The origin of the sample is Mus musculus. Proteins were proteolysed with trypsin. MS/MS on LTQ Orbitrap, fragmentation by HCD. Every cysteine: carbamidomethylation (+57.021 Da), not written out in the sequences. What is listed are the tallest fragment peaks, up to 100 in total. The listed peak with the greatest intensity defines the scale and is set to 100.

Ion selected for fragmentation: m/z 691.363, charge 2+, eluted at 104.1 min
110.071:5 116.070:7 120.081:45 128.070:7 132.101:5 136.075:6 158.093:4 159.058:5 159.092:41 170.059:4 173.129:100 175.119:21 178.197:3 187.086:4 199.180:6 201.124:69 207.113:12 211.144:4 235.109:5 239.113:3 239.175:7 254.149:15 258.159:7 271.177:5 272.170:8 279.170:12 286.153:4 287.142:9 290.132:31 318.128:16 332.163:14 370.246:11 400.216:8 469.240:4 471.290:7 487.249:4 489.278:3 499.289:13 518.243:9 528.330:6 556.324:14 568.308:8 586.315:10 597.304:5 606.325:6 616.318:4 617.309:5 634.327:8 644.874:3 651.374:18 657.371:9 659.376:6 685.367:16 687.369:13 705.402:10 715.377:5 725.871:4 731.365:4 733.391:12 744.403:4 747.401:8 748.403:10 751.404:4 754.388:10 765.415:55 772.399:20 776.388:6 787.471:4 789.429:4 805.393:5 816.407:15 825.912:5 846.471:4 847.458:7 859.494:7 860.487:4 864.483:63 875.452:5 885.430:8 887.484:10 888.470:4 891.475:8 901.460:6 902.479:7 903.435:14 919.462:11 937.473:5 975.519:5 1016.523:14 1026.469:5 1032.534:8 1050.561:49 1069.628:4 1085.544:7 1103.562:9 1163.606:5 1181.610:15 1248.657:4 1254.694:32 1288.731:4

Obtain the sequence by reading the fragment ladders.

The precursor ion at m/z 691.363 carries charge 2+, so its neutral mass is 1380.711 Da.

Reading the y ions from the C-terminus, with water plus a proton (19.018) as the start:
y1 132.101: +113.083 = L/I
y2 279.170: +147.069 = F
y ion 651.374: +372.204 = a stretch of undetermined residues
y ion 765.415: +114.041 = N
y ion 864.483: +99.068 = V
y ion 1050.561: +186.078 = W
y ion 1181.610: +131.049 = M
Gap from the last y ion to MH+: 200.11 = possibly L/I + S, or T + V

b ladder (N-terminus first), start = proton (1.007):
b2 201.124: +200.117 = possibly L/I + S, or T + V
b3 332.163: +131.039 = M
b4 518.243: +186.080 = W
b5 617.309: +99.066 = V
b6 731.365: +114.056 = N
b7 887.484: +156.119 = K(+28.03)
b8 1016.523: +129.039 = E
b9 1103.562: +87.039 = S
Difference between MH+ less water and the last b ion: 260.15 = possibly F + L/I

So far the sequence reads [gap 200.117]MWVNK(me2)ESFL, with masses in place of the unread parts. Any L could be I.

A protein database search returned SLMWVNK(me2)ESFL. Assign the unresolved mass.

200.117 = SL (calculated 200.116)
The peptide's calculated mass is 1380.711 Da.

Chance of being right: 0.90
Ion assignments:
| m/z | ion |
|---|---|
| 120.08 | immonium F |
| 132.10 | y1 |
| 159.09 | immonium W |
| 173.13 | a2 |
| 201.12 | b2 |
| 207.11 | internal-SF-CO |
| 235.11 | internal-SF |
| 258.16 | internal-WV-CO |
| 271.18 | internal-NK(me2) |
| 279.17 | y2 |
| 286.15 | internal-WV |
| 290.13 | internal-MW-CO |
| 318.13 | internal-MW |
| 332.16 | b3 |
| 370.25 | internal-VNK(me2) |
| 400.22 | internal-NK(me2)E |
| 487.25 | internal-NK(me2)ES |
| 499.29 | internal-VNK(me2)E |
| 518.24 | b4 |
| 556.32 | internal-WVNK(me2) |
| 617.31 | b5 |
| 651.37 | y5 |
| 731.37 | b6 |
| 747.40 | y6-H2O |
| 765.42 | y6 |
| 846.47 | y7-H2O |
| 847.46 | y7-NH3 |
| 864.48 | y7 |
| 887.48 | b7 |
| 1016.52 | b8 |
| 1050.56 | y8 |
| 1085.54 | b9-H2O |
| 1103.56 | b9 |
| 1163.61 | y9-H2O |
| 1181.61 | y9 |